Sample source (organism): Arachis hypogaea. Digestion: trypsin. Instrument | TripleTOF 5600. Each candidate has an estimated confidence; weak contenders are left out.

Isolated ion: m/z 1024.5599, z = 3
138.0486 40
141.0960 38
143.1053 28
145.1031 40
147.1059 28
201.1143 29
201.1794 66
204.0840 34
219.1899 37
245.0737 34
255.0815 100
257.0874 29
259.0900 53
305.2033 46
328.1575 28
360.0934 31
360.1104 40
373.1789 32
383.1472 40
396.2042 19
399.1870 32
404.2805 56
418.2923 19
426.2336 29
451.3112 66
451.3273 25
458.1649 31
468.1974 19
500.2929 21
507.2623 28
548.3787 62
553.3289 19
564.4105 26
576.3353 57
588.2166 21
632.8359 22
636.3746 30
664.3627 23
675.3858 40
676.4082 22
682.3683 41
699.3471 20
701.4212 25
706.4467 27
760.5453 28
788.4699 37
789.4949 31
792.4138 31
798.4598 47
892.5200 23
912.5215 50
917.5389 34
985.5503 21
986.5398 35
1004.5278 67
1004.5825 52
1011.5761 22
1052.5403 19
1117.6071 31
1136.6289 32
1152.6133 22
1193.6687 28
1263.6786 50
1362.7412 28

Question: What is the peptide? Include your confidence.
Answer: [+304.2054]-VGDVIESMQVVSGLDNLVNPSYK[+304.2054] - 99%

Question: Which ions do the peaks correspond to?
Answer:
  404.2805 b1
  451.3112 y1
  576.3353 b3
  675.3858 b4
  701.4212 y3
  788.4699 b5
  798.4598 y4
  912.5215 y5
  917.5389 b6
  986.5398 b7-H2O
  1011.5761 y6
  1117.6071 b8-H2O
  1263.6786 b9
  1362.7412 b10

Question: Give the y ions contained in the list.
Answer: y1, y3, y4, y5 and y6.

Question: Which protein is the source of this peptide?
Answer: peptidylprolyl isomerase (Ahy_B05g075808, A0A444Z235), residues 512 to 534; number of other genes with the same peptide: 1.

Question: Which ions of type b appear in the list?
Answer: b1, b3, b4, b5, b6, b9 and b10.